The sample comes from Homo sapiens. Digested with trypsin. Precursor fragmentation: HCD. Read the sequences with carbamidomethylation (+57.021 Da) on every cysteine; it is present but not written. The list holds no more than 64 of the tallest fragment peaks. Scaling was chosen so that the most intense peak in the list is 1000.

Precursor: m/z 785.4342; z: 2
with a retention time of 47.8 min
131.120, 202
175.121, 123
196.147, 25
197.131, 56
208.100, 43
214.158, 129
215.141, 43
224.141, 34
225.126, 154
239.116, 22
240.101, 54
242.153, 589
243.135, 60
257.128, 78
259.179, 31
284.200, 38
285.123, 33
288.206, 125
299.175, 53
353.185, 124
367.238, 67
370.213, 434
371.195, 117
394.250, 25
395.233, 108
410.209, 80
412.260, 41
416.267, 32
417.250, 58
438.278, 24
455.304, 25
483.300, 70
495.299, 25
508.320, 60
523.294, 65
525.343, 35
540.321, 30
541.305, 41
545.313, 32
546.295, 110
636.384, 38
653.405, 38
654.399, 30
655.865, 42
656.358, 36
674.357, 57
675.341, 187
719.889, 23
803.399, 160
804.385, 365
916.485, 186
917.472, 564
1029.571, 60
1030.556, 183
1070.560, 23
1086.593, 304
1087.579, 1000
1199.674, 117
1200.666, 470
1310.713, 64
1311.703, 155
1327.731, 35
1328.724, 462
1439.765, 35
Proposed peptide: LQQLGLLEEEQ(deam)LR (confidence 0.99)
Monoisotopic mass: 1568.8410 Da
Precursor mass error: +8.2 ppm
Share of listed intensity explained: 73%
Protein: CD209 antigen (CD209, Q9NNX6)
Species: Homo sapiens
Annotation:
  175.12 y1
  214.16 a2
  224.14 b2-H2O
  225.13 b2-NH3
  242.15 b2
  257.13 int QQ
  284.20 int LGL
  288.21 y2
  299.18 int QLG
  353.19 b3-NH3
  370.21 b3
  412.26 int QLGL
  417.25 y3
  455.30 a4
  483.30 b4
  523.29 b5-NH3
  540.32 b5
  546.30 y4
  636.38 b6-NH3
  653.41 b6
  655.87 y11-H2O^2
  656.36 y11-NH3^2
  675.34 y5
  719.89 y12-H2O^2
  804.39 y6
  917.47 y7
  1030.56 y8
  1070.56 y9-NH3
  1087.58 y9
  1200.67 y10
  1310.71 y11-H2O
  1311.70 y11-NH3
  1328.72 y11
  1439.77 y12-NH3